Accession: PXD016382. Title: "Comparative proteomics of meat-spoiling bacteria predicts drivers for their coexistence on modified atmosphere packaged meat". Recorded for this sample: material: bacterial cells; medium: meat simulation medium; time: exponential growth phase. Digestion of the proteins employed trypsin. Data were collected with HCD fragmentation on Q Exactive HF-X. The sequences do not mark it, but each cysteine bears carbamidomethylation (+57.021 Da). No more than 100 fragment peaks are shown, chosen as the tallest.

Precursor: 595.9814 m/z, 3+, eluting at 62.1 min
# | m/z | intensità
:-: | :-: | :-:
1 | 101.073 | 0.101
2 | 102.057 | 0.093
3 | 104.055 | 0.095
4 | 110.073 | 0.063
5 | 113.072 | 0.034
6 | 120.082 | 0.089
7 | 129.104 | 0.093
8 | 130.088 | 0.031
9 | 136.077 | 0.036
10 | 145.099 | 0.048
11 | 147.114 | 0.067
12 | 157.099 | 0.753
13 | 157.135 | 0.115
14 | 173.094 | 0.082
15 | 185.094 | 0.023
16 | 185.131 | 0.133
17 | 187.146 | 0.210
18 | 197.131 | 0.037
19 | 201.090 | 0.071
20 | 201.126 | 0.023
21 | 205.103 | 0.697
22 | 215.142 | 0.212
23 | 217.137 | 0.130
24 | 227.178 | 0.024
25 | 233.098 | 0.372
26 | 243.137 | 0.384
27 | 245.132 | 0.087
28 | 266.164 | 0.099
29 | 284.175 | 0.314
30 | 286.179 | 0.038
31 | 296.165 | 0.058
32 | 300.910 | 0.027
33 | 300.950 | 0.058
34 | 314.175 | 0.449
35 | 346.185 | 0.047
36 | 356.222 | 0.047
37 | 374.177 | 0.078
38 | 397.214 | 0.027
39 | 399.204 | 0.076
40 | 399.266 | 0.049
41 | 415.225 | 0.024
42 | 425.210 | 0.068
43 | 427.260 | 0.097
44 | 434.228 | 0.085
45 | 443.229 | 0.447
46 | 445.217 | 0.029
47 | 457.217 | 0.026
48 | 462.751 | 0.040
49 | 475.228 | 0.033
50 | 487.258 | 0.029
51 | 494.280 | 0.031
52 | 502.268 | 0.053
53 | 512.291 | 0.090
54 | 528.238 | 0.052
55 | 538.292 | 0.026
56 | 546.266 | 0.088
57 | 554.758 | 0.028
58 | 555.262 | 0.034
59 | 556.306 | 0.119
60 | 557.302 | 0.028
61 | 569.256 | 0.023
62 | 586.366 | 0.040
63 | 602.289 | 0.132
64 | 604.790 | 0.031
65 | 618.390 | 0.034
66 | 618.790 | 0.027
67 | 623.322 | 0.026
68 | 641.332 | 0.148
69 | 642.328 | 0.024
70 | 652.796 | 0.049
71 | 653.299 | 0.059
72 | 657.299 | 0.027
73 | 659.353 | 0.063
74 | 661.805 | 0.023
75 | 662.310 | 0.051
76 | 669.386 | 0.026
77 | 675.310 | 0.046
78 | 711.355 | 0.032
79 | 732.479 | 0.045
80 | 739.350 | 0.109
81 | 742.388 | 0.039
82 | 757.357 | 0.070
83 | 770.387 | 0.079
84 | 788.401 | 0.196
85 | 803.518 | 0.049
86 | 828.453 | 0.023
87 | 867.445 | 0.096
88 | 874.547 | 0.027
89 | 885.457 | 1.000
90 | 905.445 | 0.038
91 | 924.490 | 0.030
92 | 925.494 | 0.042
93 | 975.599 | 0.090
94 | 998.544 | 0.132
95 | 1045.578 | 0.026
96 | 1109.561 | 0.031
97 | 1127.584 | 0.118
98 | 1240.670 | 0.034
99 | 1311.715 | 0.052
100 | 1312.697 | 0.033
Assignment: TMLEALEIPFEIDHK
P(correct): 0.99
Runners-up: none in contention
Modified residues: none; Theoretical neutral mass: 1784.9019 Da; Error: +11.5 ppm; Taxon: Carnobacterium maltaromaticum; Order not shown by the fragments: T1-M2, P9-F10
Fragment annotation:
147.114,y1
284.175,y2
399.204,y3
512.291,y4
641.332,y5
885.457,y7
443.229,y7++
998.544,y8
1127.584,y9
1240.670,y10
1311.715,y11
233.098,b2
346.185,b3
475.228,b4
546.266,b5
659.353,b6
788.401,b7
129.104,y1-H2O
130.088,y1-NH3
266.164,y2-H2O
494.280,y4-H2O
623.322,y5-H2O
867.445,y7-H2O
434.228,y7-H2O++
457.217,b4-H2O
770.387,b7-H2O
205.103,a2
157.135,internal AL-CO
173.094,internal EA-CO
185.131,internal AL
201.090,internal EA
215.142,internal LE-CO
243.137,internal LE
245.132,internal ML
296.165,internal LEA-H2O
314.175,internal LEA
356.222,internal LEI
374.177,internal MLE
427.260,internal LEAL
445.217,internal MLEA
487.258,internal EIPF
602.289,internal PFEID
739.350,internal PFEIDH
102.057,E immonium
104.055,M immonium
110.073,H immonium
120.082,F immonium